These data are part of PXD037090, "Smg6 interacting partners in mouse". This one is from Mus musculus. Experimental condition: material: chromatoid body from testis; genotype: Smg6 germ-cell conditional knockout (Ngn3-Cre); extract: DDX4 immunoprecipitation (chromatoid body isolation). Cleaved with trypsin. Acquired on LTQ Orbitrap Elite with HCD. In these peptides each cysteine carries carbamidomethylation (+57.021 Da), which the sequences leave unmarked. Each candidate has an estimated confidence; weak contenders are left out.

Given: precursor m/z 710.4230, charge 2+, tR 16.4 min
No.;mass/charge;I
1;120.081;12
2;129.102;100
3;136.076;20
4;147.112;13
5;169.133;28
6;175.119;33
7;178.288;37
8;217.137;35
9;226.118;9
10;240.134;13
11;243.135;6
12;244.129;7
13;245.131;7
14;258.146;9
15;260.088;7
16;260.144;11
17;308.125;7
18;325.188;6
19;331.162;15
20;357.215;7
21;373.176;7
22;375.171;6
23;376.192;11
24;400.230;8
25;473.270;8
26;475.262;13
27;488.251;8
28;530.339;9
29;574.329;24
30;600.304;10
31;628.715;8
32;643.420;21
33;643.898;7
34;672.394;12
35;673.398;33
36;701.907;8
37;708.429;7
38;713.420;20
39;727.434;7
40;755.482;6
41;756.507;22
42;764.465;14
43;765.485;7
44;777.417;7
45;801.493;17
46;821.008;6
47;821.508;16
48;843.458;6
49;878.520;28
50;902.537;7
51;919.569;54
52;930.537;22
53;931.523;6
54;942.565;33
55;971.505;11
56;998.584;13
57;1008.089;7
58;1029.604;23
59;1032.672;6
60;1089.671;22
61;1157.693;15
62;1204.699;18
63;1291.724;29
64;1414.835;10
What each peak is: 175.119 [y1]; 530.339 [y4]; 643.420 [y5]; 756.507 [y6]; 919.569 [y7]; 1089.671 [y9]; 1204.699 [y10]; 1291.724 [y11]; 331.162 [b3]; 777.417 [b7]; 902.537 [y7-NH3]; 701.907 [precursor-NH3²⁺]; 260.088 [internal SDG]; 136.076 [imm(Y)]
Candidate sequences: {"KSDGIYIINLKR": "99%"}
PTMs: none
Chemical formula: C64H110N18O18
Explained intensity: 27%
Bonds covered: 8 of 11
Protein: Small ribosomal subunit protein uS2 (Rpsa, P14206)
Measured neutral mass: 1418.831 Da